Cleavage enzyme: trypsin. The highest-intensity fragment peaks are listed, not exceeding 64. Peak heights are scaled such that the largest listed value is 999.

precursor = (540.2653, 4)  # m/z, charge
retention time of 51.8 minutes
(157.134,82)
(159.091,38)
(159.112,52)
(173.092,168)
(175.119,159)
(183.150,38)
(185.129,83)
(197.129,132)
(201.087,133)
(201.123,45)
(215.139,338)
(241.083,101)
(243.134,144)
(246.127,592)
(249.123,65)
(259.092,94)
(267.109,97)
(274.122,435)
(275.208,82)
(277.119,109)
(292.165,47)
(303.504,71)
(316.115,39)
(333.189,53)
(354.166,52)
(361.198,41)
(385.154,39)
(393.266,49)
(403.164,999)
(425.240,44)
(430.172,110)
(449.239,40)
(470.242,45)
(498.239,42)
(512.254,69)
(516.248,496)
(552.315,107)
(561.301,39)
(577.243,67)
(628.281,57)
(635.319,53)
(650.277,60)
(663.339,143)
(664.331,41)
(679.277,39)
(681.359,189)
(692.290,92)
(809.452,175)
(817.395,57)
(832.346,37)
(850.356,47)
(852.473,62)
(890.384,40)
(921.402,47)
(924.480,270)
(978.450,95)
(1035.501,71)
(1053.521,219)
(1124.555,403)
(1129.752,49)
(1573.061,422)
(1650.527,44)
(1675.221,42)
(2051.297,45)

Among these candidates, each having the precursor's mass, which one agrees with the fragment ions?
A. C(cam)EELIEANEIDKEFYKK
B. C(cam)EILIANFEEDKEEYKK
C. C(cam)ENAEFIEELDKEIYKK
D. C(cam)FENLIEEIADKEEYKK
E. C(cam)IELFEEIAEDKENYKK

C(cam)IELFEEIAEDKENYKK, labeled E. How many b and y ions does each candidate match? 1 for A, 4 for B, 1 for C, 2 for D and 11 for E.

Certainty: 99%
Interpreted peaks:
157.134 → int IA-28
173.092 → int AE-28
185.129 → int IA
201.087 → int AE
215.139 → int IE-28
241.083 → int EE-18
243.134 → int IE
246.127 → a2
249.123 → int FE-28
259.092 → int EE
274.122 → b2
275.208 → y2
277.119 → int FE
292.165 → int YK
316.115 → int AED
385.154 → b3-18
403.164 → b3
498.239 → b4-18
516.248 → b4
552.315 → y4
664.331 → y5-17
681.359 → y5
809.452 → y6
921.402 → b7
924.480 → y7
1035.501 → y8-18
1053.521 → y8
1124.555 → y9